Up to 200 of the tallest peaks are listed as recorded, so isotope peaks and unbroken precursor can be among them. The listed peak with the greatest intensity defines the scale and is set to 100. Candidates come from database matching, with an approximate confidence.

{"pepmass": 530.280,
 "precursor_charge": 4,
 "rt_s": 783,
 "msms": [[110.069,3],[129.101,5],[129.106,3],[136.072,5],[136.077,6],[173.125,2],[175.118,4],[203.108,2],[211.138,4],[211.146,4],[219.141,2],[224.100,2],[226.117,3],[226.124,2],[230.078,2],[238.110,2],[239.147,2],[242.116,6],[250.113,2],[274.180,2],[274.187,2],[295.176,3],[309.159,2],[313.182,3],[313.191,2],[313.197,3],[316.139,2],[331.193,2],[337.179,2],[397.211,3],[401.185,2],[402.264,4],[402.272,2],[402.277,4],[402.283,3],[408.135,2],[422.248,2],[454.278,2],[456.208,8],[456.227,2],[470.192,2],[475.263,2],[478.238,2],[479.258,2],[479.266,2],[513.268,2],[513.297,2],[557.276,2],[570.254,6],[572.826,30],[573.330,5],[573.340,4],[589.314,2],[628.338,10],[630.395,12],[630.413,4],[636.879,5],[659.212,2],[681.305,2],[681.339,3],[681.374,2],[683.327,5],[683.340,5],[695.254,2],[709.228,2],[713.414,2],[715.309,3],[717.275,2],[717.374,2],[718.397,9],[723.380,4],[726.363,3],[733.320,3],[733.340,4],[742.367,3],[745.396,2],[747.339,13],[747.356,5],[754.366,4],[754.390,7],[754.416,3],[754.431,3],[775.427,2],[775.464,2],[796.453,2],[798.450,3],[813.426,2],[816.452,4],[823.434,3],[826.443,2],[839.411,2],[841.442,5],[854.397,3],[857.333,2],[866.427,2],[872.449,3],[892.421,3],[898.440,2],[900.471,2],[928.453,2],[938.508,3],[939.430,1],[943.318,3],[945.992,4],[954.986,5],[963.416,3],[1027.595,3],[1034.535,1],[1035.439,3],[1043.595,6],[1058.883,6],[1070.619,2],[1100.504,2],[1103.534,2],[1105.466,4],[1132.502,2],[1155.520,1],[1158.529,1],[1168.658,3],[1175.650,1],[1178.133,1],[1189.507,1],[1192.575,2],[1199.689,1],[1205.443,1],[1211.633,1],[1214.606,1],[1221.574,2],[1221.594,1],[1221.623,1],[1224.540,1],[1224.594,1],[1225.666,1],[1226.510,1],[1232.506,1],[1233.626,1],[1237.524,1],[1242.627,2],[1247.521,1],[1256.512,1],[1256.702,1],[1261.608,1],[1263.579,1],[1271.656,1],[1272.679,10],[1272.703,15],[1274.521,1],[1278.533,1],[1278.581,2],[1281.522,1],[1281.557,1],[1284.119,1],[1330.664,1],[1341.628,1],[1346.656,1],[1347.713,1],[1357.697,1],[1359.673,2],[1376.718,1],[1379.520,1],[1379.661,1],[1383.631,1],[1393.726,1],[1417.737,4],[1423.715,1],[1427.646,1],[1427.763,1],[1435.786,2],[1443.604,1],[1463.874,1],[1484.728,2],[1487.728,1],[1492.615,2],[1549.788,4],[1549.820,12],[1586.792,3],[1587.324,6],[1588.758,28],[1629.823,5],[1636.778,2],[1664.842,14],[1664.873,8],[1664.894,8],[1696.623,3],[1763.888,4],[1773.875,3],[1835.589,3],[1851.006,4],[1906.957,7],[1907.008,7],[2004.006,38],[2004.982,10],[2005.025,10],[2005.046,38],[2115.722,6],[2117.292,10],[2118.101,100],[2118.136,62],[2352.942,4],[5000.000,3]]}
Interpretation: IPGSVDNYQTARADVEKVR (confidence 99%)
PTMs: none
Calculated monoisotopic mass: 2117.0865 Da
Matched intensity: 35%
Cleavages seen: 16 of 18
Source protein: Calcium-activated potassium channel subunit beta-1 (KCNMB1, Q16558)
Protein's organism: Homo sapiens
Measured neutral mass: 2117.091 Da
Residues the ladder does not order: A11-R12, V15-E16
Fragment assignments:
ion	m/z
imm Y	136.08
y1	175.12
b2	211.15
int. PGS-H2O	224.10
int. PGS	242.12
y2	274.19
b4-H2O	337.18
y3	402.28
b5	454.28
int. PGSVD	456.21
y12+++	479.26
y4-H2O	513.30
int. PGSVDN	570.25
y10++	572.83
y10++ isotope	573.33
y11-NH3++	628.34
y5	630.40
y11++	636.88
b7	683.34
y12++	718.40
y6	745.40
y13++	775.43
y7-H2O	798.45
y7	816.45
y17-NH3++	945.99
y9	1043.60
y11	1272.70
y12-H2O	1417.74
y12	1435.79
y13	1549.82
y14	1664.84
y15	1763.89
y16	1851.01
y18	2004.98
precursor	2118.10

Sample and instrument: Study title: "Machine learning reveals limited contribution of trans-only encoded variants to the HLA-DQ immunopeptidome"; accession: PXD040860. The sample under study is from Homo sapiens. Sample details: run type: fraction series; strain: IHW09093; material: HLA-homozygous B lymphoblastoid cells; medium: RPMI with 15% fetal bovine serum and sodium pyruvate; extract: HLA-DQ-bound peptides (SPVL3 antibody affinity eluate); fraction: RP-HPLC fraction 19. Digestion protocol: none (no protease). Instrument = TripleTOF 5600.